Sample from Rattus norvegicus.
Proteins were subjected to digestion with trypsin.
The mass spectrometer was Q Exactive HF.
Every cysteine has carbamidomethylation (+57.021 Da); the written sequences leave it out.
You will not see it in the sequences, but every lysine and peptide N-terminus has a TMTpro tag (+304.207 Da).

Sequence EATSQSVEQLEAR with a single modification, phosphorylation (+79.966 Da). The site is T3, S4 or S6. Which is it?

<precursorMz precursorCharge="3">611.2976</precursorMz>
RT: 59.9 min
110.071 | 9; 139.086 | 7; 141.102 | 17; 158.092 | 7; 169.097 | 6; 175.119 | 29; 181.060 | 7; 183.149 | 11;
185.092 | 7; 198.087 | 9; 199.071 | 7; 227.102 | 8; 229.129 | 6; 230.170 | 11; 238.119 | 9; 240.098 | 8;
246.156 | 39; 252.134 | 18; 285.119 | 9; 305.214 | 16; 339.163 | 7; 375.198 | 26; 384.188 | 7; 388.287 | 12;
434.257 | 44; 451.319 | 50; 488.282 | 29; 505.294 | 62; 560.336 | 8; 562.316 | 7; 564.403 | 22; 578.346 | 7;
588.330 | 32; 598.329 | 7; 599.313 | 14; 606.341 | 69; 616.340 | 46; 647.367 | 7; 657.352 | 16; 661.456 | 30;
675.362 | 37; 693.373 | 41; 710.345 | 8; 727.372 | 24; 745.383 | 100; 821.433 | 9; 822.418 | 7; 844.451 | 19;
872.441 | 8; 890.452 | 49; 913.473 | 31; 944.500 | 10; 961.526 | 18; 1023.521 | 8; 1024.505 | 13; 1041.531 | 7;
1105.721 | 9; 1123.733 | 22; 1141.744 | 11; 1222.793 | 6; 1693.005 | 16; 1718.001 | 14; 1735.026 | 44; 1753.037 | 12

Site: S6. Peptide: EATSQS[Phospho]VEQLEAR. S6 accounts for b4 at 693.373 and b5 at 821.433, which S4 cannot do. Take b3 at 606.341, b4 at 693.373 and b5 at 821.433: this evidence fits S6 and not T3.

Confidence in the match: 99%
Annotated peaks: {"y1-NH3": 158.092, "y1": 175.119, "y2-NH3": 229.129, "y2": 246.156, "whole tag": 305.214, "y3": 375.198, "b1": 434.257, "y4": 488.282, "b2": 505.294, "a3": 578.346, "b3-H2O": 588.330, "y5-H2O": 598.329, "y5-NH3": 599.313, "b3": 606.341, "y5": 616.340, "b4-H2O": 675.362, "b4": 693.373, "y6-H2O": 727.372, "y6": 745.383, "b5": 821.433, "y7": 844.451, "b6-H3PO4": 890.452, "y8-H3PO4": 913.473, "y9-H3PO4": 1041.531}